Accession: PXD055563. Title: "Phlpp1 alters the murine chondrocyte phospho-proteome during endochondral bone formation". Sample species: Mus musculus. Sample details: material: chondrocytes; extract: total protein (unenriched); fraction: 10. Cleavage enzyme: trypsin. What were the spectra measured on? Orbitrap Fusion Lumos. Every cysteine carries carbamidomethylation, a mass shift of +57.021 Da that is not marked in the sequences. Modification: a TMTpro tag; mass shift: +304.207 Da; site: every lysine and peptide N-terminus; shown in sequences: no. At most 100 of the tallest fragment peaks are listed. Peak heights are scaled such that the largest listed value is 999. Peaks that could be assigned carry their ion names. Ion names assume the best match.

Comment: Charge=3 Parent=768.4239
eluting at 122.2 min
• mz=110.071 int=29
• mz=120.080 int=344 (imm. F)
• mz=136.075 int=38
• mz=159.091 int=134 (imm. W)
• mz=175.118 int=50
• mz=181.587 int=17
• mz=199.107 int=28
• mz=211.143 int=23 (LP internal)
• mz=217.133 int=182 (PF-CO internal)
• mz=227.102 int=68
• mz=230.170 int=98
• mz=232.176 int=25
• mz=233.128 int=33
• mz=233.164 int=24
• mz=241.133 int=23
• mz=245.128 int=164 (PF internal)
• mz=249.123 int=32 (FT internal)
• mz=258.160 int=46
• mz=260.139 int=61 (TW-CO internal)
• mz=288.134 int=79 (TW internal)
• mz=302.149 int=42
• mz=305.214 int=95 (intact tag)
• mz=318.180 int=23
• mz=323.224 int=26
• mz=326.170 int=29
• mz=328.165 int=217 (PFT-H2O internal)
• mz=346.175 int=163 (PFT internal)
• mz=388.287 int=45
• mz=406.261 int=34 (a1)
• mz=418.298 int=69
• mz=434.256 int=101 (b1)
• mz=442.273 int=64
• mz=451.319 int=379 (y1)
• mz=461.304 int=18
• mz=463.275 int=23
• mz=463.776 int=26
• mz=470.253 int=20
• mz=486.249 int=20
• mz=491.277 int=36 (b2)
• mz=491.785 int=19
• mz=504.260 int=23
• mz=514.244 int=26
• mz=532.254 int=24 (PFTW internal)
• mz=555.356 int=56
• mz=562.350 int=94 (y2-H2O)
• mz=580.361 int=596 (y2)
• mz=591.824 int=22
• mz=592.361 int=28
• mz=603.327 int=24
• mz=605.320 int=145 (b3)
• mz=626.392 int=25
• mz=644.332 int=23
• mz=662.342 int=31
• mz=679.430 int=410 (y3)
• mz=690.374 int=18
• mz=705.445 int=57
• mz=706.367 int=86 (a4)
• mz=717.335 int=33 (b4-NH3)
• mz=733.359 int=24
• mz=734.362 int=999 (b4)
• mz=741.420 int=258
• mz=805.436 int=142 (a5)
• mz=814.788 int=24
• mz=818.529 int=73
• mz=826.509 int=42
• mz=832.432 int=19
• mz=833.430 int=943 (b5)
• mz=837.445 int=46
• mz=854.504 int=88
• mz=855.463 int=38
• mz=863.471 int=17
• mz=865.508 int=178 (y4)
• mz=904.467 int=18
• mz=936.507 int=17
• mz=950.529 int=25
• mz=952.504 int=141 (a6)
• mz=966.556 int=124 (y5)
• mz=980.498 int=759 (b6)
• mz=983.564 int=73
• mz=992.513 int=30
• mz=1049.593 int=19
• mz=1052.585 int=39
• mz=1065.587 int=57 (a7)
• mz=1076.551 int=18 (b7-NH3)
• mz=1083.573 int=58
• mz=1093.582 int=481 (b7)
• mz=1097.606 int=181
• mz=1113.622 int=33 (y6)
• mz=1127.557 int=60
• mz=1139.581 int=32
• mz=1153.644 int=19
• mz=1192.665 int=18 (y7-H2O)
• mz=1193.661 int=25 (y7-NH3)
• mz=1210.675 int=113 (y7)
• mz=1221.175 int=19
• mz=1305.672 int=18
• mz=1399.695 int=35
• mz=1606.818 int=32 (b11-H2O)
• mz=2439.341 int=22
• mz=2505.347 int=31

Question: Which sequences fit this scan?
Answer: EGNEVFLPFTWVEK
Estimated confidence: 0.99
Also possible: none found

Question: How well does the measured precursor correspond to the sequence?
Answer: Taking 768.4238 as the calculated m/z, the error equals +0.2 ppm.

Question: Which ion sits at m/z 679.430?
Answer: The signal at m/z 679.430 corresponds to y3, namely the last 3 residues (VEK), charge 1+.

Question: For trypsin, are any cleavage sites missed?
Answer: Zero missed sites.